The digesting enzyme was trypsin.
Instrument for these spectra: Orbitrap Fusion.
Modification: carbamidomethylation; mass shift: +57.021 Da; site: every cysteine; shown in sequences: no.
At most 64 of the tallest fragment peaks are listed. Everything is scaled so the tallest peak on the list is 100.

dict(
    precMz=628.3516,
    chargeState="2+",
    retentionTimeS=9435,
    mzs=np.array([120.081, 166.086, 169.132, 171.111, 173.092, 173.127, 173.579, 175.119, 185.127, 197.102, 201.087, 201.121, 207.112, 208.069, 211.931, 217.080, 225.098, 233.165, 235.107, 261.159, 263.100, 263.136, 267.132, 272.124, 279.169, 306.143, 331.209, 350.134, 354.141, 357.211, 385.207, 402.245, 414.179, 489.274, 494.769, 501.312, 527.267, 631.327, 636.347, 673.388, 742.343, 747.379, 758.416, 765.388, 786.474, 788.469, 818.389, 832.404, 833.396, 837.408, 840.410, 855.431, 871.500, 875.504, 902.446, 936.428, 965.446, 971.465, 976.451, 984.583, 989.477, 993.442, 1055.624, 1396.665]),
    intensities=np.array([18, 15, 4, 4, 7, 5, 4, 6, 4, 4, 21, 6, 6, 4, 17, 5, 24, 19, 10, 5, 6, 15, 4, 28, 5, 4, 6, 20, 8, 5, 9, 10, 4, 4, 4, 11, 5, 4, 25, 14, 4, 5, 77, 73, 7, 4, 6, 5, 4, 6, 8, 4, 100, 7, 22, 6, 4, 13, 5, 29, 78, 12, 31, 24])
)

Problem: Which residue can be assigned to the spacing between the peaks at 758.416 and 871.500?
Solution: Delta = 113.084; match: leucine or isoleucine (L/I) (residue mass 113.084).

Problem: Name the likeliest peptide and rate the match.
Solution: AEALLEQVAGVR
Posterior probability: 0.99

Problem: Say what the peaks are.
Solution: y1 (175.119) | y3 (331.209) | y4 (402.245) | y5 (501.312) | y7 (758.416) | y8 (871.500) | y9 (984.583) | y10 (1055.624) | b2 (201.087) | b3 (272.124) | b4 (385.207) | a2 (173.092) | a4 (357.211)

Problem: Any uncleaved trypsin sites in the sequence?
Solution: No.

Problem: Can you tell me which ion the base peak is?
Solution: m/z 871.500 is due to y8, that is, the last 8 residues (LEQVAGVR), charge 1+.